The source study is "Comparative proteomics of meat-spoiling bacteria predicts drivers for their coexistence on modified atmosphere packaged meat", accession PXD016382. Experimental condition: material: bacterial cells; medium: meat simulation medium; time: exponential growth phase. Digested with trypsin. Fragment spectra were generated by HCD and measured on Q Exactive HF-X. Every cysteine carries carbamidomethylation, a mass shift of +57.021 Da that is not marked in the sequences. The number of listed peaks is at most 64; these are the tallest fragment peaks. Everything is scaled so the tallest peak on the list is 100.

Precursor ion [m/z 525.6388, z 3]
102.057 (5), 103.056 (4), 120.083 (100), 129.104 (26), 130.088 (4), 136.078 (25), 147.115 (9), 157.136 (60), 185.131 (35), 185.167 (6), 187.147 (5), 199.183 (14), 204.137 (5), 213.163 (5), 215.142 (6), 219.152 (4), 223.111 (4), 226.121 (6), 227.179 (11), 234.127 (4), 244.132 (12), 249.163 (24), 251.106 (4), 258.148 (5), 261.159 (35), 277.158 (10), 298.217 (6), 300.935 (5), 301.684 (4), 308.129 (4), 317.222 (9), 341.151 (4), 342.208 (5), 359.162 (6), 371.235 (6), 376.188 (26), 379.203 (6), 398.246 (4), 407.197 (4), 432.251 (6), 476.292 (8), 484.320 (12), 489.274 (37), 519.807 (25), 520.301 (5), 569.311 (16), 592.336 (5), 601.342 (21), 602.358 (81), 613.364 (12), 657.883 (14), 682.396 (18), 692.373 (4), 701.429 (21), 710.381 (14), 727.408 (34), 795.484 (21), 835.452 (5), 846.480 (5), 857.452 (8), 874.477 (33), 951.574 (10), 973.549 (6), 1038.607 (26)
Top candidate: KELLENFVLLDNK (prob. 0.99)
Monoisotopic mass: 1573.8716 Da | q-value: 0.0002 | From protein: Serine--tRNA ligase (serS, A0A2R8A418) | Stretches of unproven order: K1-E2
Peak assignments:
m/z 102.057: imm(E)
m/z 120.083: imm(F)
m/z 129.104: y1-H2O
m/z 130.088: y1-NH3
m/z 147.115: y1
m/z 185.167: int. VL-CO
m/z 199.183: int. LL-CO
m/z 213.163: int. VL
m/z 227.179: int. LL
m/z 244.132: y2-NH3
m/z 258.148: b2
m/z 261.159: y2
m/z 301.684: y5++
m/z 342.208: int. LLD
m/z 359.162: y3-NH3
m/z 371.235: b3
m/z 376.188: y3
m/z 484.320: b4
m/z 489.274: y4
m/z 602.358: y5
m/z 613.364: b5
m/z 657.883: b11++
m/z 701.429: y6
m/z 710.381: b6-NH3
m/z 727.408: b6
m/z 846.480: a7
m/z 857.452: b7-NH3
m/z 874.477: b7
m/z 973.549: b8